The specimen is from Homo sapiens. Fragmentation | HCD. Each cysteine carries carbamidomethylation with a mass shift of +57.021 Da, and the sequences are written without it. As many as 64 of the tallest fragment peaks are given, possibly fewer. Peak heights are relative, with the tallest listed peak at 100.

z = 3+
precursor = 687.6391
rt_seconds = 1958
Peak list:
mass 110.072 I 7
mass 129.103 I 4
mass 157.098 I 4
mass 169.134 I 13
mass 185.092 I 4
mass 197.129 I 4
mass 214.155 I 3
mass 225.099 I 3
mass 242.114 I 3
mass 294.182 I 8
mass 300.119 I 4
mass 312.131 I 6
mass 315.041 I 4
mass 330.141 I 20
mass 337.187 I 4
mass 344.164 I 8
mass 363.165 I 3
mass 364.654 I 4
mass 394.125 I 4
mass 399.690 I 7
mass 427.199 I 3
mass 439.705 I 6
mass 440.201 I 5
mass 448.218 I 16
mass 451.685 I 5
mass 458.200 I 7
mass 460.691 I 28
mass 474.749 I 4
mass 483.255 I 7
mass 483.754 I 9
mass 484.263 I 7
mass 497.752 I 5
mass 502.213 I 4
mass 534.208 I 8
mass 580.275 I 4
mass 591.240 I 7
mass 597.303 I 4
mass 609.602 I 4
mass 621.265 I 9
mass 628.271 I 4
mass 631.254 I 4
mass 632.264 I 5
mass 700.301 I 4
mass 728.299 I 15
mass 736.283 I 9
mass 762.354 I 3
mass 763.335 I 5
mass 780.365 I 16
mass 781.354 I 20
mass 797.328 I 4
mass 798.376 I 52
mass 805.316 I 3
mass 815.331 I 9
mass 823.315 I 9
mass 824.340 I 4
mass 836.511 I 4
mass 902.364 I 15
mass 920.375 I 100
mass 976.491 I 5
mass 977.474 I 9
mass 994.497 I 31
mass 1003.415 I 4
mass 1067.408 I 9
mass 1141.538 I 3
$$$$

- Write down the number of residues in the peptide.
  It has 21 residues.

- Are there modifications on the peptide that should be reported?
  Yes, oxidation on M13.

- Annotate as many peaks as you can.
  y3 330.141, y4 458.200, y5 621.265, y6 736.283, y7 823.315, y8 920.375, y8++ 460.691, y9 1067.408, y9++ 534.208, y11++ 632.264, b6 483.255, b7 597.303, b10 798.376, b12 994.497, b13 1141.538, y3-H2O 312.131, y7-H2O 805.316, y8-H2O 902.364, y8-H2O++ 451.685, y9-CH4SO 1003.415, y9-CH4SO++ 502.213, b4-H2O 337.187, b7-NH3 580.275, b10-H2O 780.365, b10-NH3 781.354, b12-H2O 976.491, b12-NH3 977.474, int PS-CO 157.098, int PV-CO 169.134, int PS 185.092, int PV 197.129, int HS 225.099, int GPS 242.114, int PSD 300.119, int PVM(ox) 344.164, int PSDYQ 591.240, int PSDYQH 728.299, immonium H 110.072

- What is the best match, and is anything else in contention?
  LGPSGANSGGPVM(ox)PSDYQHSS, high